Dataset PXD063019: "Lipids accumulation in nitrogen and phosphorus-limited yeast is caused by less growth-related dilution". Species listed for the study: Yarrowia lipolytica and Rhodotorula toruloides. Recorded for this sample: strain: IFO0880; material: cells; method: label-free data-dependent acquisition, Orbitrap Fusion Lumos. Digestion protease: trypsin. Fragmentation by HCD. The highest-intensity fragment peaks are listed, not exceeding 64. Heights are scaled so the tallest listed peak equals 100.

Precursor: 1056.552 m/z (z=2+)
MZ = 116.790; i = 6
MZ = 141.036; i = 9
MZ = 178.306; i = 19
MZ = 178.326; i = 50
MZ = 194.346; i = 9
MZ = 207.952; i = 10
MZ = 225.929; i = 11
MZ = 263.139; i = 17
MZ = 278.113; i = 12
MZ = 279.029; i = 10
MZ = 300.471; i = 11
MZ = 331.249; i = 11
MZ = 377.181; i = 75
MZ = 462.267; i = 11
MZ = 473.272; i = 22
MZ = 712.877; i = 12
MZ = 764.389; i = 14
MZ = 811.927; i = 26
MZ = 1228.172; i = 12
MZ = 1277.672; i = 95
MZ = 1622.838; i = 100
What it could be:
  VYNLPTFPTTTIGSFPQTK (prob. 0.90)
Calculated mass: 2111.0939 Da
Bonds covered: 7 of 18
Measured neutral mass: 2111.089 Da
Residues the ladder does not order: V1-Y2, P5-T6, P8-I12, G13-F15, P16-K19
Ion assignments:
b2 263.139
int. YN 278.113
b3 377.181
y4 473.272
y13(2+) 712.877
y7 764.389
y15(2+) 811.927
y12 1277.672
y15 1622.838